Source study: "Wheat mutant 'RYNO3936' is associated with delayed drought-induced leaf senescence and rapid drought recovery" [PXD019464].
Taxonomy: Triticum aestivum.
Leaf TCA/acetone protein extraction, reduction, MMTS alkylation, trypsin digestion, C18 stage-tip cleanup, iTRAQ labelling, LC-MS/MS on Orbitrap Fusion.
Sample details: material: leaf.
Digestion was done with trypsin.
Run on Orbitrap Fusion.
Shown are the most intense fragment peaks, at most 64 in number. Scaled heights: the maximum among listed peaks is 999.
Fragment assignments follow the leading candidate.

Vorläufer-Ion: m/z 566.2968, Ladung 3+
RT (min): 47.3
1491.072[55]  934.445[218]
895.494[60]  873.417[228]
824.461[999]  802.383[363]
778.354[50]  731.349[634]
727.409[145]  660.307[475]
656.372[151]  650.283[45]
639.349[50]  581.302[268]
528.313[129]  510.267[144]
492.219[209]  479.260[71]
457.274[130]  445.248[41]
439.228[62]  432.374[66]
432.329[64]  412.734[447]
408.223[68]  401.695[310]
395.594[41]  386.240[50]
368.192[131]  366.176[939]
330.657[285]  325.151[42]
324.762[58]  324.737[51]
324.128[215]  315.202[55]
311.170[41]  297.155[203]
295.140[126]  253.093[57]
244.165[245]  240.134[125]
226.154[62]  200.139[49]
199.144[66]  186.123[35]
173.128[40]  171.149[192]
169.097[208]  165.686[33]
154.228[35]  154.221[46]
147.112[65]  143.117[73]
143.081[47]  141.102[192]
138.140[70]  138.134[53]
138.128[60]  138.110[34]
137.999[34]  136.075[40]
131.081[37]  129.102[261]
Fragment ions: 147.112 -> y1 +K, 244.165 -> y2 +P, 315.202 -> y3 +A, 386.240 -> y4 +A, 457.274 -> y5 +A, 528.313 -> y6 +A, 656.372 -> y7 +Q, 727.409 -> y8 +A, 824.461 -> y9 +P, 412.734 -> y9^2, 895.494 -> y10 +A, 253.093 -> b2 +DH, 324.128 -> b3 +A, 492.219 -> b5 +PA, 295.140 -> b6^2 +P, 660.307 -> b7 +A, 330.657 -> b7^2, 731.349 -> b8 +A, 366.176 -> b8^2, 802.383 -> b9 +A, 401.695 -> b9^2, 873.417 -> b10 +A, 129.102 -> y1-18, 226.154 -> y2-18, 639.349 -> y7-17, 141.102 -> AP-28 internal, 143.081 -> AA internal, 169.097 -> AP internal, 240.134 -> APA internal, 297.155 -> PAQ internal, 311.170 -> APAA internal, 368.192 -> APAQ internal, 408.223 -> PAPAA internal, 439.228 -> PAQAA internal, 479.260 -> PAPAAA internal, 510.267 -> PAQAAA internal
Peptide call: DHAPAPAAAAPAQAAAAPK (prob. 99%)
Precursor error: -0.4 ppm | Explained intensity: 81% | Backbone bonds with an ion: 16 of 18 | Protein match: Ribosomal protein L19 (LOC123187503, A0A1D5TPB6) | Residues: 187-205 | Taxon: Triticum aestivum